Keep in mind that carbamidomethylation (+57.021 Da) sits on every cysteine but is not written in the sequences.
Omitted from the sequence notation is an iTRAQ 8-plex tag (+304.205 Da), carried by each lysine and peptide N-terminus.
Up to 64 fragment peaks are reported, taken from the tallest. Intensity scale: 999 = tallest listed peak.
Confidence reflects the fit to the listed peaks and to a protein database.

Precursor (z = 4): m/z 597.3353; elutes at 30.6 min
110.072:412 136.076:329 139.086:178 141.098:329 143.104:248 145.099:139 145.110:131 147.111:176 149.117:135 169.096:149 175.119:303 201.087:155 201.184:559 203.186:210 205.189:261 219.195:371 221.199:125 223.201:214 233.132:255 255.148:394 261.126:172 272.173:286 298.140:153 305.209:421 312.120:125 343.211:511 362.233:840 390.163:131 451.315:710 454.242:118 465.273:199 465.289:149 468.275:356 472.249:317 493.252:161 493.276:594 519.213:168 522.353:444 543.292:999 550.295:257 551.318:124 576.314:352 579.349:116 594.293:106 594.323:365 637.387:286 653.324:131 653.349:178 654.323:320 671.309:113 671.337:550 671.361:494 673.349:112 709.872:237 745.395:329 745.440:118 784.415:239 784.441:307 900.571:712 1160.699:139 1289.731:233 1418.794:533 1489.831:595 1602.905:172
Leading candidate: YKPYEEALLQAEAPR (0.99)
Modifications: only the fixed ones; Molecular formula: C95[13C]14H172N26[15N]2O31; Mass error: -1.4 ppm; Matched intensity: 40%; Backbone bonds with an ion: 13 of 14; Protein: RRM domain-containing protein (SART3, A0ABI8A6E9); Protein positions: 391-405; Protein's organism: Felis catus; Neutral mass: 2385.312 Da; Order not shown by the fragments: P3-Y4
Peak labels:
immonium Y: 136.08
y1: 175.12
y2-NH3: 255.15
y2: 272.17
int(EAP): 298.14
y3: 343.21
y4-H2O: 454.24
b1: 468.28
y4: 472.25
int(PYEE): 519.21
y5: 543.29
y6-H2O: 653.32
y6-NH3: 654.32
y6: 671.34
y7: 784.44
b2: 900.57
b4: 1160.70
b5: 1289.73
b6: 1418.79
b7: 1489.83
b8: 1602.91

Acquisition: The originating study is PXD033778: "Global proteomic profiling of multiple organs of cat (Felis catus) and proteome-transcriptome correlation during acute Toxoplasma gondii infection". Species: Felis catus. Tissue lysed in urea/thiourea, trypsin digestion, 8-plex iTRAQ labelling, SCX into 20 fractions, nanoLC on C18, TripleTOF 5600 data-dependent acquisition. The sample: time: 7 days post-infection. Digestion was done with trypsin. Acquired on TripleTOF 5600.